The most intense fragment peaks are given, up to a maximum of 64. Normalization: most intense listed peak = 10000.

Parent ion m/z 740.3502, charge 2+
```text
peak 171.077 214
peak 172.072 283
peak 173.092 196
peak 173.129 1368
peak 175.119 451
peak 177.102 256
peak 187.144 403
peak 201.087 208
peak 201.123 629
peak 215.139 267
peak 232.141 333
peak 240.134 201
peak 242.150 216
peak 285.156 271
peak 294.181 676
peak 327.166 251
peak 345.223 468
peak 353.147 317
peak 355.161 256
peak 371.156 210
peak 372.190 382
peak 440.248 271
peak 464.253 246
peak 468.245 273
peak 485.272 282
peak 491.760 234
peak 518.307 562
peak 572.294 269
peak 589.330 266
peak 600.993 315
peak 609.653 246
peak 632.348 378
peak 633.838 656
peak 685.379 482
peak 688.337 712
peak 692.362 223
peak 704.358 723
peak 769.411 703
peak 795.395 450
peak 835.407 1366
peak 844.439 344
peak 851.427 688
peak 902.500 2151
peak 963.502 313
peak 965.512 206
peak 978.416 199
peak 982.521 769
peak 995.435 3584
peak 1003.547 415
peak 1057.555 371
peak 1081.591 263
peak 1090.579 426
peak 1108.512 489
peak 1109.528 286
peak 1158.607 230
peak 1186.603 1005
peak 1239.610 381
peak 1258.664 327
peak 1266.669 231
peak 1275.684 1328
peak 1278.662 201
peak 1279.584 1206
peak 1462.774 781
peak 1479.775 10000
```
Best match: SIGNIC(cam)FNNDLGR
How sure: 90%
Other possibilities: none in contention
Monoisotopic mass: 1478.6936 Da
Precursor error: -5.2 ppm
Intensity explained: 29%
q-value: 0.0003
Protein match: Uncharacterized protein (NEMVEDRAFT_v1g238452, A7RI49)
Measured neutral mass: 1478.686 Da
Residues whose order the peaks leave open: S1-I2, G3-N4, N8-D10
Peak identities: 175.119 (y1), 232.141 (y2), 345.223 (y3), 688.337 (y6), 835.407 (y7), 995.435 (y8), 1108.512 (y9), 1279.584 (y11), 201.123 (b2), 372.190 (b4), 485.272 (b5), 978.416 (y8-NH3), 240.134 (b3-H2O), 355.161 (b4-NH3), 468.245 (b5-NH3), 173.129 (a2), 285.156 (internal IGN)

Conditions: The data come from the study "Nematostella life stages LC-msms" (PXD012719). This sample is of Nematostella vectensis origin. Protein cleavage by trypsin. Source instrument: Q Exactive. Processing: isotope clusters collapsed and converted to charge 1; other peaks left as measured.